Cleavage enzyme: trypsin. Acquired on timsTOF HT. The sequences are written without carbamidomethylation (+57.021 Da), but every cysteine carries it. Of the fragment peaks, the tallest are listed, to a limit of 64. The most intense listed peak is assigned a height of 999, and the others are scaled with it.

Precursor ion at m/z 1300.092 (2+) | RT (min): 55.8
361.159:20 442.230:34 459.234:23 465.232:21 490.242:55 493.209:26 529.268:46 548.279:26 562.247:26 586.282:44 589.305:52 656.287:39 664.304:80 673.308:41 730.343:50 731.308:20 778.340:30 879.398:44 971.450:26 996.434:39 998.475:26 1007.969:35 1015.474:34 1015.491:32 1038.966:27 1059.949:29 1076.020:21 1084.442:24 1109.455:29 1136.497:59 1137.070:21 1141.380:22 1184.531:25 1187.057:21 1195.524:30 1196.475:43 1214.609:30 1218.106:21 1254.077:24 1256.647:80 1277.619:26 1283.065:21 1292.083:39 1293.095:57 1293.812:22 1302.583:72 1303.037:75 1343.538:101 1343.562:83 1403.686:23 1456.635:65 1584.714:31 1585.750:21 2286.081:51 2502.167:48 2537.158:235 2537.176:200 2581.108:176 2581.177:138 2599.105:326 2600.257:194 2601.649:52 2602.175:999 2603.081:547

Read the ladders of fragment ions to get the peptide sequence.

From precursor m/z 1300.092 and charge 2+, the neutral mass comes to 2598.169 Da.

y series, read from the C-terminus, beginning at water plus a proton (19.018):
y? 490.242: +471.224 = an open gap
y? 664.304: +174.062 = a gap consistent with S + S
y? 778.340: +114.036 = N
y? 879.398: +101.058 = T
y? 1109.455: +230.057 = a gap consistent with D + D
y? 1196.475: +87.020 = S
y? 1343.562: +147.087 = F
y? 1456.635: +113.073 = L/I
y? 1584.714: +128.079 = Q
Last y ion to MH+: 1014.46 = an open gap

b ladder as read from the N-terminus, with a proton (1.007) as the base:
b? 442.230: +441.223 = an open gap
b? 529.268: +87.038 = S
b? 586.282: +57.014 = G
b? 673.308: +87.026 = S
b? 730.343: +57.035 = G
b? 1015.491: +285.148 = a gap, perhaps E + R, or V + W
b? 1256.647: +241.156 = a gap, perhaps L/I + Q

That gives [441.223]SGSG[285.148]QLFS[230.057]TN[174.062][471.224]; these steps do not settle the rest. Leu and Ile weigh the same, so both are written L.

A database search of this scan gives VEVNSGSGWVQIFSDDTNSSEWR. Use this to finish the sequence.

441.223: VEVN, 441.222 by calculation
285.148: WV, 285.148 by calculation
230.057: DD, 230.054 by calculation
174.062: SS, 174.064 by calculation
471.224: EWR, 471.223 by calculation
Whole peptide: calculated 2598.162 Da, measured 2598.169.

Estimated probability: 0.99
Interpreted peaks: 442.230 = b4, 490.242 = y3, 529.268 = b5, 586.282 = b6, 656.287 = b7-NH3, 664.304 = y5, 673.308 = b7, 730.343 = b8, 778.340 = y6, 879.398 = y7, 998.475 = b10-NH3, 1015.491 = b10, 1109.455 = y9, 1136.497 = y20^2, 1196.475 = y10, 1256.647 = b12, 1343.562 = y11, 1403.686 = b13, 1456.635 = y12, 1584.714 = y13